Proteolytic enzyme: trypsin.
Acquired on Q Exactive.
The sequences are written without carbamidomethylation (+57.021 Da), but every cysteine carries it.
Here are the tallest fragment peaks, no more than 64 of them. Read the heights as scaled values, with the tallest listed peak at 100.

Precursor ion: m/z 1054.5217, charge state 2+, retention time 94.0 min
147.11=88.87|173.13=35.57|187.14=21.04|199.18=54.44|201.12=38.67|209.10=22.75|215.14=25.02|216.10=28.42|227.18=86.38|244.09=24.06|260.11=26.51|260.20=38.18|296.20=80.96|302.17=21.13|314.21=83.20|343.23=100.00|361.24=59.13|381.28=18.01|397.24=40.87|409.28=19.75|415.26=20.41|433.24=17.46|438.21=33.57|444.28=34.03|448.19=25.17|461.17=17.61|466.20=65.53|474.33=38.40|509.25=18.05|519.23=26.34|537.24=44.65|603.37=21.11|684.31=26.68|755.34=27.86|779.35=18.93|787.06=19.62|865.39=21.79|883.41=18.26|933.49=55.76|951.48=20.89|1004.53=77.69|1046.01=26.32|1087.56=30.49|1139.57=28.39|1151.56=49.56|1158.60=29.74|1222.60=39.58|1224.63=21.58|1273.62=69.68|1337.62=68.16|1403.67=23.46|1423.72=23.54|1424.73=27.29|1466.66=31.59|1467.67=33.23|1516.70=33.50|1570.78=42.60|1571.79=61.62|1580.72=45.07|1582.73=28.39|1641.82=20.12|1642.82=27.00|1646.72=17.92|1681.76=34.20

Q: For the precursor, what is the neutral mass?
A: Multiplying (m/z − 1.00728) by 2 gives a neutral mass of 2107.029 Da.

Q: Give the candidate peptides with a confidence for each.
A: LLSLTNEDAM[Oxidation]ASNEELTIK
Estimated probability: 99%

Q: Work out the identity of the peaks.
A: 147.11: y1, 260.20: y2, 361.24: y3, 474.33: y4, 603.37: y5, 933.49: y8, 1004.53: y9, 1151.56: y10, 1222.60: y11, 1337.62: y12, 1466.66: y13, 1580.72: y14, 1681.76: y15, 227.18: b2, 314.21: b3, 343.23: y3-H2O, 1087.56: y10-CH4SO, 1158.60: y11-CH4SO, 1273.62: y12-CH4SO, 1516.70: y14-CH4SO, 296.20: b3-H2O, 409.28: b4-H2O, 199.18: a2, 1046.01: prec-NH3²⁺, 173.13: internal LS-CO, 187.14: internal LT-CO, 201.12: internal LS, 215.14: internal LT, 216.10: internal TN, 244.09: internal NE, 302.17: internal SLT, 415.26: internal LSLT, 1467.67: y13+i

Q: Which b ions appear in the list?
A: b2 and b3.